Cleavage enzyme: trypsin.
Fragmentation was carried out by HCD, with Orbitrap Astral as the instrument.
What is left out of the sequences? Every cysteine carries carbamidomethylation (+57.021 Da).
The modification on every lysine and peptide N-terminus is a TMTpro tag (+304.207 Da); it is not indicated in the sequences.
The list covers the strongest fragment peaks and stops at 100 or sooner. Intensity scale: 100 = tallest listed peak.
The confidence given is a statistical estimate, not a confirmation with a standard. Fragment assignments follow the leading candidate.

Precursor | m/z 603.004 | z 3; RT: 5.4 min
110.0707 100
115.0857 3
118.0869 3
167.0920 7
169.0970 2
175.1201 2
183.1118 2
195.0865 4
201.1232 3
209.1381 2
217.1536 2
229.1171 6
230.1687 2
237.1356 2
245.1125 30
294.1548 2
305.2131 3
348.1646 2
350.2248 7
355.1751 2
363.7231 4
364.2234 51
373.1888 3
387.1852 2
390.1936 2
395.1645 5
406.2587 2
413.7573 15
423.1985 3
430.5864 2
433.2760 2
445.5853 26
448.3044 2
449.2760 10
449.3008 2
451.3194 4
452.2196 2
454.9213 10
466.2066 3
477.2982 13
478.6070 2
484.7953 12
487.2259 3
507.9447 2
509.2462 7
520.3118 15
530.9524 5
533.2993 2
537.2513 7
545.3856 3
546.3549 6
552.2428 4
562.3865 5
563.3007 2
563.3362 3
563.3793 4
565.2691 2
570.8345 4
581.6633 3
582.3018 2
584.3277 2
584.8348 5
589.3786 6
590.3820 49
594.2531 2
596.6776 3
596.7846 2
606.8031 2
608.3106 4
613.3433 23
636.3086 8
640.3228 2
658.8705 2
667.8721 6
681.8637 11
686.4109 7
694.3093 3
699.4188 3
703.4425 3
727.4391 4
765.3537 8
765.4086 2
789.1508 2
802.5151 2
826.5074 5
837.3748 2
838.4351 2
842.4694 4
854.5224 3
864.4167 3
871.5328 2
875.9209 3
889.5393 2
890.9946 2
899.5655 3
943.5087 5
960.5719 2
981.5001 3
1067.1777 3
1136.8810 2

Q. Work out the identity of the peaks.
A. 118.09 -> y1; 217.15 -> y2; 981.50 -> y10; 406.26 -> b1; 477.30 -> b2; 590.38 -> b3; 727.44 -> b4; 364.22 -> b4++; 826.51 -> b5; 413.76 -> b5++; 449.28 -> b6++; 484.80 -> b7++; 520.31 -> b8++; 584.83 -> b9++; 613.34 -> b10++; 449.30 -> a2; 562.39 -> a3; 167.09 -> GH-CO internal; 195.09 -> GH internal; 201.12 -> VE-CO internal; 209.14 -> HV-CO internal; 229.12 -> VE internal; 237.14 -> HV internal; 294.15 -> GHV internal; 395.16 -> AEGH internal; 423.20 -> EGHV internal; 110.07 -> imm(H); 305.21 -> cleaved tag

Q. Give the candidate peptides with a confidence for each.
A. TALHVAAAEGHVEVV, near certain

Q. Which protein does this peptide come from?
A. Glutaminase kidney isoform, mitochondrial (GLS, O94925), residues 588 to 602.

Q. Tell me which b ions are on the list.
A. b1, b2, b3, b4, b5, b6, b7, b8, b9 and b10.